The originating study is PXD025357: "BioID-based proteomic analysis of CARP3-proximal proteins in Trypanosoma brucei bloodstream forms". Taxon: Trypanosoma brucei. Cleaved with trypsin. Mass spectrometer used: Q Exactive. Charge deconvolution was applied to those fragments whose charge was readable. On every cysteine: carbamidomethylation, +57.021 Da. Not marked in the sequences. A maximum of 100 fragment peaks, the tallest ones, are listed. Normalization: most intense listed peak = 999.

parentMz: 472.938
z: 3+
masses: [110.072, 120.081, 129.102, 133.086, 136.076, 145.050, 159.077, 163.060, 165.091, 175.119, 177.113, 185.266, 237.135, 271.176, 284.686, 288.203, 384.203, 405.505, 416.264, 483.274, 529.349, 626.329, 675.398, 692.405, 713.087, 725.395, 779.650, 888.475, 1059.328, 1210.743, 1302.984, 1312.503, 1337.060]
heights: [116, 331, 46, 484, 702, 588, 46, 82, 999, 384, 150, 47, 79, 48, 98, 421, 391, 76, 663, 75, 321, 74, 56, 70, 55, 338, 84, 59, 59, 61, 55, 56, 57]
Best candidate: VFHVLEYLQLR [almost certain, 99%]
PTMs: none | Molecular formula: C68H105N17O16 | Monoisotopic mass: 1415.7925 Da | Share of listed intensity explained: 56% | From protein: Sodium stibogluconate resistance protein (Tb07.27E10.660, Q57ZF5) | Precursor neutral mass: 1415.792 Da
Peak identities:
  110.072 imm H
  120.081 imm F
  136.076 imm Y
  175.119 y1
  237.135 internal HV
  271.176 y2-NH3
  288.203 y2
  384.203 b3
  416.264 y3
  483.274 b4
  529.349 y4
  692.405 y5
  725.395 b6
  888.475 b7